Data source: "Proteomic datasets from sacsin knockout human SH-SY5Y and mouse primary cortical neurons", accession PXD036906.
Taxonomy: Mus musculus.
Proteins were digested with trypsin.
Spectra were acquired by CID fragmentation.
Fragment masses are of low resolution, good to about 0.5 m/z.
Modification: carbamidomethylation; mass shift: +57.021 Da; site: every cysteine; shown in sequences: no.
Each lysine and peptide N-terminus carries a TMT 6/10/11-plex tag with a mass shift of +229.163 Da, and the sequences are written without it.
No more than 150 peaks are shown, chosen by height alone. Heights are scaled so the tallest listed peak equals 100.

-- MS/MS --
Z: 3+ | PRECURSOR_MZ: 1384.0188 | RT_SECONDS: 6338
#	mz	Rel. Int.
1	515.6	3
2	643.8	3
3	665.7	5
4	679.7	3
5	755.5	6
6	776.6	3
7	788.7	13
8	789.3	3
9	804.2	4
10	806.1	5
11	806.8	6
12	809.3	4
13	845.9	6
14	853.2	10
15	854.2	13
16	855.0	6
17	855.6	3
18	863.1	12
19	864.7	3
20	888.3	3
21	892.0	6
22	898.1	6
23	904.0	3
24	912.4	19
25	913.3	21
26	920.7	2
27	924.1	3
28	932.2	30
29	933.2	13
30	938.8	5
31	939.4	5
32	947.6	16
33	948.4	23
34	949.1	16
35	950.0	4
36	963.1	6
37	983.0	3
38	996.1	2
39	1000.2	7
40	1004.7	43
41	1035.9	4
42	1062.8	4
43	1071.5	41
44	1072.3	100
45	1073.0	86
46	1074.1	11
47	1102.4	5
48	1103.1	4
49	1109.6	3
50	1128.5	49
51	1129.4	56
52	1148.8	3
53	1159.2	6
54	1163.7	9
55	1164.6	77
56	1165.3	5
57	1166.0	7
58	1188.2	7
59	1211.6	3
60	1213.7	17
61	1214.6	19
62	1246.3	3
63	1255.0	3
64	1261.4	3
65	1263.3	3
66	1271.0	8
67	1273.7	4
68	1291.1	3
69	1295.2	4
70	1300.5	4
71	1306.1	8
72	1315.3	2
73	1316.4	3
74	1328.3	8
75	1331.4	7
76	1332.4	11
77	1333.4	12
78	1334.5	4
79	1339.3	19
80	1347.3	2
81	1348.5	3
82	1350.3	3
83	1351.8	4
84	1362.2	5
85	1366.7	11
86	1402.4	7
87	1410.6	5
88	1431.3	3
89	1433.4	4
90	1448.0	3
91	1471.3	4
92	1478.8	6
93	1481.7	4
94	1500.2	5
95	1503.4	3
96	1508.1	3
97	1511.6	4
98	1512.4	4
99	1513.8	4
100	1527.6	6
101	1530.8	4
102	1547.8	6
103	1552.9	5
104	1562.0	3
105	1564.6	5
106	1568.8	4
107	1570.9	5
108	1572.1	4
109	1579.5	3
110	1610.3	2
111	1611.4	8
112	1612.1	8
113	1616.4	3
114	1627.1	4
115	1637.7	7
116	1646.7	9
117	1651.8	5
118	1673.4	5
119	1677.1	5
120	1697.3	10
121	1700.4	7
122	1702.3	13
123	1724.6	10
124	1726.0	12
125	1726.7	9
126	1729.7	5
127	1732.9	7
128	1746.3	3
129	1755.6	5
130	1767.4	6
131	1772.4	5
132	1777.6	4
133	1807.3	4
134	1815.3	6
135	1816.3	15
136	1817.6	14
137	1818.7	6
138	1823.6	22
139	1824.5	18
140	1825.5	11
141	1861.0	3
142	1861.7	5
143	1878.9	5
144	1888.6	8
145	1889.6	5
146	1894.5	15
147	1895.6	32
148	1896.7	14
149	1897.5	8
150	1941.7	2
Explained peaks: 853.2: y5, 1000.2: y6 +F, 1332.4: y9 +ACT, 1431.3: y10 +V, 1072.3: y17 2+, 1128.5: y18 2+ +L, 1163.7: y19 2+ +A, 1213.7: y20 2+ +V, 804.2: b5, 932.2: b6 +Q, 1347.3: b10, 1611.4: b12 +YT, 1724.6: b13 +L, 1823.6: b14 +V, 912.4: b14 2+, 1894.5: b15 +A, 1004.7: b16 2+ +L, 933.2: b6 isotope, 1333.4: y9 isotope, 1824.5: b14 isotope
Likeliest peptide: SLPYNQPGTCYTLVALPTEDPTAVACTFSCVMK
How sure: very likely
Chemical formula: C177[13C]8H291N41[15N]2O56S4
Share of listed intensity explained: 28%
Bond coverage: 12 of 32
Species: Mus musculus
Precursor neutral mass: 4149.035 Da
Residues the ladder does not order: S1-N5, P7-C10, Y11-T12, P17-A23, A25-T27, S29-K33